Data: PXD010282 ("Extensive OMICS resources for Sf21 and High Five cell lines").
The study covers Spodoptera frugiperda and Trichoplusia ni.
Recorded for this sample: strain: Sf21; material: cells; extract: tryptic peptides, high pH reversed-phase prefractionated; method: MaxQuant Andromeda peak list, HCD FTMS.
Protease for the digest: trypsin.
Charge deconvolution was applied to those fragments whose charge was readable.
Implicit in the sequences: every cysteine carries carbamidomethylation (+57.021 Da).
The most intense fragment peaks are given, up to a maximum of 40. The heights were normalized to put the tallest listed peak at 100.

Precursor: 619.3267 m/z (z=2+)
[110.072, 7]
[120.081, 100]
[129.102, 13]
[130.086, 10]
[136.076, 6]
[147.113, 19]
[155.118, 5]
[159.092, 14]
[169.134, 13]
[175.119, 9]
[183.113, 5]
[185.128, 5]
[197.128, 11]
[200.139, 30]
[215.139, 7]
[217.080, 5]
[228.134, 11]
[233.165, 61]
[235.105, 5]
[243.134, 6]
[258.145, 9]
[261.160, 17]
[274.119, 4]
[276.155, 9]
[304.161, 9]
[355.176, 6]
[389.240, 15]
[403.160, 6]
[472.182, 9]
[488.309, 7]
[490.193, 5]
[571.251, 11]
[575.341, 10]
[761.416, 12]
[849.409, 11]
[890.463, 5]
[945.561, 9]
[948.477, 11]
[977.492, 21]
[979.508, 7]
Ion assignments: 147.113 is y1, 276.155 is y2, 389.240 is y3, 488.309 is y4, 575.341 is y5, 761.416 is y6, 890.463 is y7, 977.492 is y8, 261.160 is b2, 849.409 is b7, 129.102 is y1-H2O, 130.086 is y1-NH3, 258.145 is y2-H2O, 233.165 is a2, 215.139 is int. IE-CO, 217.080 is int. SE, 243.134 is int. IE, 274.119 is int. WS, 403.160 is int. SEW, 490.193 is int. SEWS, 120.081 is imm(F), 159.092 is imm(W)
Peptide matches:
1. LFSEWSVIEK [confident]
Formula: C59H88N12O17
Calculated mass: 1236.6390 Da
Precursor error: -0.2 ppm
Backbone bonds with an ion: 8 of 9
Measured neutral mass: 1236.639 Da
Order taken from the database: L1-F2